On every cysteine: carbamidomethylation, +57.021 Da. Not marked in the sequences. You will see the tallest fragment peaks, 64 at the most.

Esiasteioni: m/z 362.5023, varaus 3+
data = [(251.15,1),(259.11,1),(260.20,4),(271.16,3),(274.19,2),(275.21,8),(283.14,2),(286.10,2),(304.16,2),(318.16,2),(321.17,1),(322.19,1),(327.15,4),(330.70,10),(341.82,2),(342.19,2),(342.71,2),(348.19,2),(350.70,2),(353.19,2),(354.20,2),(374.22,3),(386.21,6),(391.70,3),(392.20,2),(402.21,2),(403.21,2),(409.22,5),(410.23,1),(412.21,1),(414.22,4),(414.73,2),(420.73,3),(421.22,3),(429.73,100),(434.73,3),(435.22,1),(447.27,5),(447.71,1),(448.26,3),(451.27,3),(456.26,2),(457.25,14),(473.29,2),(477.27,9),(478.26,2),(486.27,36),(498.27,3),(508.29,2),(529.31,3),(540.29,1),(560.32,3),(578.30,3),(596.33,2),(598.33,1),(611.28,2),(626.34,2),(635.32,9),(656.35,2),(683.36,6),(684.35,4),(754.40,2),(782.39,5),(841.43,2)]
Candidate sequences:
* SSEFGMGDKK 0.90
Molecular formula: C45H72N12O17S
Theoretical neutral mass: 1084.4859 Da
Share of listed intensity explained: 10%
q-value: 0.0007
Marked peaks: 275.21 [y2], 286.10 [b3-H2O], 318.16 [y6++], 391.70 [y7++], 447.71 [y8-NH3++], 578.30 [y5], 635.32 [y6], 782.39 [y7]

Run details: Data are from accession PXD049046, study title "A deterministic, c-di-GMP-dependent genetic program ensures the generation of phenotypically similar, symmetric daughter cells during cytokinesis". Organism: Myxococcus xanthus. Recorded for this sample: material: cells; treatment: biotin 100 µM and cephalexin 35 µg/ml; time: 4 h; medium: 1% CTT liquid medium; extract: streptavidin enrichment of biotinylated proteins, on-bead tryptic digest. The digestion used trypsin. Fragmentation: HCD; instrument: Orbitrap Exploris 480.